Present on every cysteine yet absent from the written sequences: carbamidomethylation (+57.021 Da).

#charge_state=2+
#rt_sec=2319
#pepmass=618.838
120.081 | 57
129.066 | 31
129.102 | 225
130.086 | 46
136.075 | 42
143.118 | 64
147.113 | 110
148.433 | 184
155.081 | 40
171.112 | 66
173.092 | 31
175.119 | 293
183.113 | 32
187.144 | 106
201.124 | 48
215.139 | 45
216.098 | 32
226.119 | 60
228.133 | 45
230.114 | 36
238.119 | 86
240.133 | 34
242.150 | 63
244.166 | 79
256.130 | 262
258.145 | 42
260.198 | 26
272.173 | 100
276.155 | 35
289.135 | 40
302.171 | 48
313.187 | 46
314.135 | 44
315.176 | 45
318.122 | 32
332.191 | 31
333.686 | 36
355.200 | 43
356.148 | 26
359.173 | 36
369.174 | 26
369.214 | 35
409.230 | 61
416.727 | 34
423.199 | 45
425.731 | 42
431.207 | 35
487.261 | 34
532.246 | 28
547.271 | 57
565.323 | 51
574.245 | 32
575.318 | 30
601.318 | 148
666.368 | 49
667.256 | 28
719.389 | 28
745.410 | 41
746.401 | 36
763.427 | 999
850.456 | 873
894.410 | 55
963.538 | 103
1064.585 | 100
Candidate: ATTISPTGVHPR 99%
Mods: none
Molecular formula: C53H89N17O17
Cleavages seen: 9 of 11
Protein: MICOS complex subunit MIC13 (g.11060, A0A1B6GB62)
Protein positions: 49-60
Measured neutral mass: 1235.661 Da
Peak annotations:
b2-H2O	155.081
b2	173.092
y1	175.119
int IS-H2O	183.113
int TI-CO	187.144
int IS	201.124
int TI	215.139
int TGV-H2O	240.133
b3-H2O	256.130
int TGV	258.145
y2	272.173
int TIS	302.171
y6^2	333.686
int PTGV	355.200
b4-H2O	369.214
y3	409.230
y8-H2O^2	416.727
y8^2	425.731
y5	565.323
y6	666.368
y7-H2O	745.410
y7-NH3	746.401
y7	763.427
y8	850.456
y9	963.538
y10	1064.585

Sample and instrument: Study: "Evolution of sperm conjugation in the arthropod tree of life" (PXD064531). Sample conditions: organism: Cuerna striata; material: spermatostyles (pooled from several males); extract: SDS-PAGE gel slice, in-gel tryptic digest; fraction: gel slice 4. Proteolysis was carried out with trypsin. Tandem mass spectra were obtained on Orbitrap Fusion Lumos.